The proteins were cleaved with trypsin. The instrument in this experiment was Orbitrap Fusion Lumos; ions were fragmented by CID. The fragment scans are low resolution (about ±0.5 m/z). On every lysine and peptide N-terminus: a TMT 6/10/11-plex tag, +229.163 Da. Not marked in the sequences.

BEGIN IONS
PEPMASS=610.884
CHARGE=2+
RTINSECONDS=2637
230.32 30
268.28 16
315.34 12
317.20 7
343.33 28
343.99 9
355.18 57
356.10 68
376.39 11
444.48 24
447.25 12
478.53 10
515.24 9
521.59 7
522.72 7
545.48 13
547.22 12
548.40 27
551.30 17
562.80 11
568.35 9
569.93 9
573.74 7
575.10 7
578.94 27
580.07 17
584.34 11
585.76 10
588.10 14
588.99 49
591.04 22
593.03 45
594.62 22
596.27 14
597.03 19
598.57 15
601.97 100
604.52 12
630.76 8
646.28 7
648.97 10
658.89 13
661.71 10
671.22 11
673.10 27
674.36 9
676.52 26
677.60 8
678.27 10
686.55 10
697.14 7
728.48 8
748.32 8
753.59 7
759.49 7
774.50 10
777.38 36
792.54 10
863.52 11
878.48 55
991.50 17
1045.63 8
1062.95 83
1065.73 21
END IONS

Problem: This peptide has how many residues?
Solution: It has 7 residues.

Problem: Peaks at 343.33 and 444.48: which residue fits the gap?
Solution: The gap is 101.15, which matches threonine (T), residue mass 101.05.

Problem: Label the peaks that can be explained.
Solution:
- 315.34: a1
- 343.33: b1
- 376.39: y1
- 444.48: b2
- 447.25: y2
- 545.48: b3
- 548.40: y3
- 601.97: precursor-H2O++
- 676.52: y4
- 677.60: y4 M+1
- 759.49: y5-H2O
- 774.50: b5
- 777.38: y5
- 878.48: y6

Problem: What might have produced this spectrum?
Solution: ITTQTAK
Estimated probability: 99%